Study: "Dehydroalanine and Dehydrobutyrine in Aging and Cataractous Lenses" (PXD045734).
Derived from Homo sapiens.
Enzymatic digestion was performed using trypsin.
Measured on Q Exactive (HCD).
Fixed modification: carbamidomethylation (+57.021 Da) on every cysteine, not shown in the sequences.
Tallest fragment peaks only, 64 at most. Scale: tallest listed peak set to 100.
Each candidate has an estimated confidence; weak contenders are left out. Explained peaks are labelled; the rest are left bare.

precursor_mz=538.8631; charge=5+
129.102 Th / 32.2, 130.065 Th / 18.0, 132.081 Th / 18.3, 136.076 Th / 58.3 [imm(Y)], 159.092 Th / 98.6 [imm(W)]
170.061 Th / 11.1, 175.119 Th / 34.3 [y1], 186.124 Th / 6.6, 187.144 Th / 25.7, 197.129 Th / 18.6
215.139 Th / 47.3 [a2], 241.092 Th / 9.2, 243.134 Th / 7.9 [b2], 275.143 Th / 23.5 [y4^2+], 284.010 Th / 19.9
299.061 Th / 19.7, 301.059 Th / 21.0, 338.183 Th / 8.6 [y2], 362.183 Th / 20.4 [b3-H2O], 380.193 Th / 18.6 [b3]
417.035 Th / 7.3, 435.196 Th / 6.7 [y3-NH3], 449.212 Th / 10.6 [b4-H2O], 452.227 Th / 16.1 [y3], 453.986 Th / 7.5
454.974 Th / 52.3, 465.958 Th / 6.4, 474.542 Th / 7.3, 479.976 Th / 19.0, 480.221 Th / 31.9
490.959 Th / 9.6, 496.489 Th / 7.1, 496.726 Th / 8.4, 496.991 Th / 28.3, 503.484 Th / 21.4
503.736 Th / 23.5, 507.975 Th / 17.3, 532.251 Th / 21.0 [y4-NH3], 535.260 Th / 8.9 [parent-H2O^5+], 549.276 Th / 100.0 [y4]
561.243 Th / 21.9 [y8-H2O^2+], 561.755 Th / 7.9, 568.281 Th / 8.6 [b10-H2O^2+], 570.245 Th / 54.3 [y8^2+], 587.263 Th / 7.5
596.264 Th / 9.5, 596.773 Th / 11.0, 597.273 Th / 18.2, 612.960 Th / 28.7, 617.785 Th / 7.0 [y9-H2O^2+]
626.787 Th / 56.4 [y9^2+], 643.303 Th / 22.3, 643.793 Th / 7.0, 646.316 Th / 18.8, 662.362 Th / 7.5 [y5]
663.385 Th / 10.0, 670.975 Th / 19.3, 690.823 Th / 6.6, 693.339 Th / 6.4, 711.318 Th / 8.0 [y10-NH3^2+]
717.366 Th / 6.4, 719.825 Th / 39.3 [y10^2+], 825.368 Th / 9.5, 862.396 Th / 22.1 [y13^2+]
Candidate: EIHSCKVLEGVWIFYELPNYR and a calcium ion in place of two protons (+37.947 Da), position not fixed by the fragments
Probability correct: 0.90
Runners-up: none
Source protein: Gamma-crystallin S (CRYGS, P22914)
Protein positions: 126-146